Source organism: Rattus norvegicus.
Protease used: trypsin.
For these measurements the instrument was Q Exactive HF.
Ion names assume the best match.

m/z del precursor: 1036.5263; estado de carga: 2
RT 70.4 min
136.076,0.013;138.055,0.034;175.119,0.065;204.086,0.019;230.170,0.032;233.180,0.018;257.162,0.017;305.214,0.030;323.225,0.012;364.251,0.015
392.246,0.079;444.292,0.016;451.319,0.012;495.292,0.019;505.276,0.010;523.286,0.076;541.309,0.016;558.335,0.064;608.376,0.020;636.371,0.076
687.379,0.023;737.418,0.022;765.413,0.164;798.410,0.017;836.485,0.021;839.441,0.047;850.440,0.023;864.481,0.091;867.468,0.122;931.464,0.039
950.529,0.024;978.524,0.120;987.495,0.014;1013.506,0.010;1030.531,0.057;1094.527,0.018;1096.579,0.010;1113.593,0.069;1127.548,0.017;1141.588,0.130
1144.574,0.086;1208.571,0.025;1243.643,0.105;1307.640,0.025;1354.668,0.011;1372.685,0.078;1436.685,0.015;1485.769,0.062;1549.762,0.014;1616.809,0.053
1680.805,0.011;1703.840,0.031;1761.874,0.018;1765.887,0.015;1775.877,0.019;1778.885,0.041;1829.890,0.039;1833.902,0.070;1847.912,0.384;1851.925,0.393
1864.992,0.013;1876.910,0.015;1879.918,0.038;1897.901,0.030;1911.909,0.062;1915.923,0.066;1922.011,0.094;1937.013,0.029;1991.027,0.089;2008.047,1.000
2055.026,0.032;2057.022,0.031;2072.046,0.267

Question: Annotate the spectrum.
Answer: {"175.119": "y1", "444.292": "y4", "558.335": "y5", "687.379": "y6", "931.464": "y8", "1094.527": "y9", "1208.571": "y10", "1307.640": "y11", "1436.685": "y12", "1549.762": "y13", "1680.805": "y14", "392.246": "b1", "523.286": "b2", "636.371": "b3", "765.413": "b4", "864.481": "b5", "978.524": "b6", "1141.588": "b7", "257.162": "y2-NH3", "541.309": "y5-NH3", "867.468": "y8-CH4SO", "1030.531": "y9-CH4SO", "1144.574": "y10-CH4SO", "1243.643": "y11-CH4SO", "1372.685": "y12-CH4SO", "1485.769": "y13-CH4SO", "1616.809": "y14-CH4SO", "505.276": "b2-H2O", "1879.918": "b14-H2O", "364.251": "a1", "495.292": "a2", "608.376": "a3", "737.418": "a4", "836.485": "a5", "950.529": "a6", "1113.593": "a7", "2072.046": "p", "136.076": "imm(Y)", "305.214": "intact tag"}

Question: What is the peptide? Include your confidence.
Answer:
* (tmtpro)-SMLEVNYPM(ox)ENGIVR [99%]

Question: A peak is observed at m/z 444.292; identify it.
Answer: The peak at m/z 444.292 is y4: the last 4 residues (GIVR), charge 1+.

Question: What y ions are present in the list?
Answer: y1, y4, y5, y6, y8, y9, y10, y11, y12, y13 and y14.